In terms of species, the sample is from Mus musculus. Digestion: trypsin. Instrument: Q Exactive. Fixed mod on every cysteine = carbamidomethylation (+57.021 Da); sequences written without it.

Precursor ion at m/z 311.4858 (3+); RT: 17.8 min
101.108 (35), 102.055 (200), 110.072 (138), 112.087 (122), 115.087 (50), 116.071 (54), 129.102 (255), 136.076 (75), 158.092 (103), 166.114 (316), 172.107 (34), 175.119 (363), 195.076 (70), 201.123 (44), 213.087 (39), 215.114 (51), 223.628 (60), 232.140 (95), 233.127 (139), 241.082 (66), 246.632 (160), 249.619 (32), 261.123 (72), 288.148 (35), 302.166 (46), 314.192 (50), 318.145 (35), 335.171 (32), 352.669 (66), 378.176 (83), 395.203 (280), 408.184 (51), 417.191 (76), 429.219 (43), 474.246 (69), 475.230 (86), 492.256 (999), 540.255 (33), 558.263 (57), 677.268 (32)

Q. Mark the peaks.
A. 175.119 (y1), 166.114 (y2++), 223.628 (y3++), 288.148 (y4++), 352.669 (y5++), 417.191 (y6++), 158.092 (y1-NH3), 314.192 (y2-NH3), 429.219 (y3-NH3), 215.114 (y3-NH3++), 558.263 (y4-NH3), 408.184 (y6-H2O++), 201.123 (a2), 102.055 (imm(E)), 112.087 (imm(R-NH3))

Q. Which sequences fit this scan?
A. VEEEDRR - 99%

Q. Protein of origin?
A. Band 4.1-like protein 3 (Epb41l3, Q9WV92), residues 505 to 511; the same sequence is also encoded elsewhere (other genes: 1).

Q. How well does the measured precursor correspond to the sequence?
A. We calculate m/z 311.4859, so the error is -0.4 ppm.

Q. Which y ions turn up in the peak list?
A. y1, y2, y3, y4, y5 and y6.

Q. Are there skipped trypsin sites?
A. 1 found, after R6.